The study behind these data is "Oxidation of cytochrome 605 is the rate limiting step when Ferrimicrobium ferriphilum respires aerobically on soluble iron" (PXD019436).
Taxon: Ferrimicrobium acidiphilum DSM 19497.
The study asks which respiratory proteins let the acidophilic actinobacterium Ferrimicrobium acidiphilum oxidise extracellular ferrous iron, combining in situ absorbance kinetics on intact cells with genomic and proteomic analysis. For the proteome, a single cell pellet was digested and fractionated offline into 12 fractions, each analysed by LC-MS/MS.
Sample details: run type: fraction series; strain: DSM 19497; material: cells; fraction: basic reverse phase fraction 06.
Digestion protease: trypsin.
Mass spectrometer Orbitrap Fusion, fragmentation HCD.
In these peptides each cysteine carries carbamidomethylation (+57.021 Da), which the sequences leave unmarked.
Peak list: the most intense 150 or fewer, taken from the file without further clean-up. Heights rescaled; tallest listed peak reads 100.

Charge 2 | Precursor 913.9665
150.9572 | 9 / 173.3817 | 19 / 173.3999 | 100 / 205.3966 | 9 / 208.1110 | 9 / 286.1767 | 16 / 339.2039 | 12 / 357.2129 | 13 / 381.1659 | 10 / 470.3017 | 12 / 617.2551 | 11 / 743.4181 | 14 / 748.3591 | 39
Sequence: SVVALLSDFFPMTTGEL
How sure: fairly high, 90%
Modifications: none | Formula: C84H131N17O26S | Calculated monoisotopic mass: 1825.9172 Da | Precursor error: +0.7 ppm | Bonds covered: 4 of 16 | Residues the ladder does not order: S1-V3, L6-F10, P11-L17
Assignments: [(286.1767, "b(3)"), (339.2039, "b(4)-H2O"), (357.2129, "b(4)"), (470.3017, "b(5)"), (748.3591, "y(7)")]